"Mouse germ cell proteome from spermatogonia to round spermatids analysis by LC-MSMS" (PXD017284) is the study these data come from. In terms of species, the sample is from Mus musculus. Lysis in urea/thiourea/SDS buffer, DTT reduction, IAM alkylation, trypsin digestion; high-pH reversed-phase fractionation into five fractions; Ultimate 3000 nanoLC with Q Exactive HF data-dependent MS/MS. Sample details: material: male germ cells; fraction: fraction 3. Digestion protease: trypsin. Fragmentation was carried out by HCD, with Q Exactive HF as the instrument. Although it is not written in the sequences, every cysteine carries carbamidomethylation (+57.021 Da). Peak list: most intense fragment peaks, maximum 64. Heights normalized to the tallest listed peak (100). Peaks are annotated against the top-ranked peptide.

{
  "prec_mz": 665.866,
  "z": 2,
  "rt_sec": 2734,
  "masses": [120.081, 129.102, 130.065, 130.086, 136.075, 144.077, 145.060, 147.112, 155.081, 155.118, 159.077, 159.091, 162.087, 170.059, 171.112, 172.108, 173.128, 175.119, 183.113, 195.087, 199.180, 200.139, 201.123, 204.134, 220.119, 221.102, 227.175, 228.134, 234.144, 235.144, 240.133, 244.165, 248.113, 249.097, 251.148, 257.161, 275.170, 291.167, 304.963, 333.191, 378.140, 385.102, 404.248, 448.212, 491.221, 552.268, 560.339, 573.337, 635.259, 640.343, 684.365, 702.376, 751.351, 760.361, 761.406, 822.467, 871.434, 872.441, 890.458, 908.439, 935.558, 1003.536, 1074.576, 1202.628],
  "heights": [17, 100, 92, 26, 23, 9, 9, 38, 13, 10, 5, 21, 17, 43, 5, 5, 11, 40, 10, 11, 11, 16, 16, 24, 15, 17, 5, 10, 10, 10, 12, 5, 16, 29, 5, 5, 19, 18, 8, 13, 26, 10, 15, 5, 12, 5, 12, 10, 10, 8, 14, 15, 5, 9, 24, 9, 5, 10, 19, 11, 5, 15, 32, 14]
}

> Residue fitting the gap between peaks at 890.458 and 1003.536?
The interval measures 113.078 and matches leucine or isoleucine (L/I), residue mass 113.084.

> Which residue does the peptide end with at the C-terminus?
R = arginine.

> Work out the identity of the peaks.
y1 175.119, y10 1074.576, y7 761.406, y8 890.458, y9 1003.536, y11 1202.628, b2-NH3 240.133, y8-H2O 872.441, b2 257.161, y4 448.212

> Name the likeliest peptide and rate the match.
- KQALESILASDR [high, 99%]

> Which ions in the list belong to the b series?
b2.

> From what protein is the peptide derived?
Rab3 GTPase-activating protein non-catalytic subunit (Rab3gap2, Q8BMG7), residues 590 to 601.

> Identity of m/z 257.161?
The m/z 257.161 peak is b2, meaning the first 2 residues (KQ), charge 1+.